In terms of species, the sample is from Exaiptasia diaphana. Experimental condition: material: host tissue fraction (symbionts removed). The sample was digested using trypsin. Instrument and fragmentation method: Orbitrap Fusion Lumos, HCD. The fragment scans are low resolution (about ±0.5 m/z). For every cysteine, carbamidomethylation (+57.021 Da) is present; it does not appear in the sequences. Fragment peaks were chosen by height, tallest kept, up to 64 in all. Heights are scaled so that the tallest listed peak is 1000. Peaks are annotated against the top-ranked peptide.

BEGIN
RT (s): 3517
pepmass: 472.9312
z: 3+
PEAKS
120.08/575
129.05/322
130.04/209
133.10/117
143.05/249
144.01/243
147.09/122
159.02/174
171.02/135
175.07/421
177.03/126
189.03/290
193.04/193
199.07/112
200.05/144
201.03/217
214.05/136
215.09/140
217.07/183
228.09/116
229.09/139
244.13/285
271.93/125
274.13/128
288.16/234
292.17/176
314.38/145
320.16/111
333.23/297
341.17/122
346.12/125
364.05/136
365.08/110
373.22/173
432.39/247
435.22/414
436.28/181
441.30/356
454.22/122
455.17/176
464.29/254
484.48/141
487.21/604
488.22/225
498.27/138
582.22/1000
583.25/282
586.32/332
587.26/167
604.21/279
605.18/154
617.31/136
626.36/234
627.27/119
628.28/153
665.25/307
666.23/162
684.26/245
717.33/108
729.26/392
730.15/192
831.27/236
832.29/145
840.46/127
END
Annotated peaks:
175.07,y1 +R
274.13,y2 +V
373.22,y3 +V
487.21,y4 +N
586.32,y5 +V
200.05,b2 +KA
314.38,b6^2
684.26,b7 +G
831.27,b8 +F
120.08,Imm-F
159.02,Imm-W
488.22,y4 iso1
587.26,y5 iso1
832.29,b8 iso1
Top hit: KASPWGGFVNVVR 99%
Modified residues: none; Molecular formula: C66H101N19O16; Matched intensity: 26%; Cleavages seen: 8 of 12; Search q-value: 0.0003; Neutral mass: 1415.772 Da; Order taken from the database: K1-A2, S3-G6